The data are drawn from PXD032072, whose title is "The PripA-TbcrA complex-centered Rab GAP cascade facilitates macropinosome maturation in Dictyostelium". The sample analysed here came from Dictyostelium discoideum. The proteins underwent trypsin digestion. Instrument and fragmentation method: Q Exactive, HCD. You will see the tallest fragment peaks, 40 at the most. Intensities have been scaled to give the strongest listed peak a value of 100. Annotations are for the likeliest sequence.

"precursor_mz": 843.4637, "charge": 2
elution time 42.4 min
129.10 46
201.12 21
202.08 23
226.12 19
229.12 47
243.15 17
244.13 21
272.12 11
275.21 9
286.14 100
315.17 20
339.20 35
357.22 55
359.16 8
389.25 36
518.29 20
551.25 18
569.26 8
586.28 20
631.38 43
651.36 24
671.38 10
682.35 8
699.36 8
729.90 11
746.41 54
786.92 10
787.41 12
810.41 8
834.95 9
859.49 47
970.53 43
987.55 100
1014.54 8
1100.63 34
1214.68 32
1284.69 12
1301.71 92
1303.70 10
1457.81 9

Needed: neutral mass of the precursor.
1684.913 Da, calculated as (m/z − 1.00728) × 2.

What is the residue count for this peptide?
It has 15 residues.

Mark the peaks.
y(2) +KK 275.21, y(3) +N 389.25, y(4) +E 518.29, y(5) +L 631.38, y(6) +D 746.41, y(7) +I 859.49, y(8) +Q 987.55, y(9) +I 1100.63, y(10) +N 1214.68, y(11) +S 1301.71, y(11)++ 651.36, y(13) +GV 1457.81, y(14)++ +D 786.92, b(2) +ID 229.12, b(3) +G 286.14, b(6) +VSN 586.28, b(7) +I 699.36, y(1)-H2O 129.10, y(8)-NH3 970.53, y(11)-NH3 1284.69, b(6)-NH3 569.26, b(7)-NH3 682.35, b(8)-NH3 810.41, a(2) 201.12, a(7) 671.38, precursor-NH3++ 834.95, internal-SN 202.08, internal-GVS-H2O 226.12, internal-NK 243.15, internal-GVS 244.13, internal-DGV 272.12, internal-SNI 315.17, internal-DGVS 359.16, y(14)++ M+1 787.41

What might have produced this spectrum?
IDGVSNIQIDLENKK - 99%

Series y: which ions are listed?
y2, y3, y4, y5, y6, y7, y8, y9, y10, y11, y13 and y14.

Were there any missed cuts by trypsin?
Missed cleavages: 1; C-terminal to K14.

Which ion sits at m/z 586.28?
You are looking at b(6) at m/z 586.28, which corresponds to the first 6 residues (IDGVSN), charge 1+.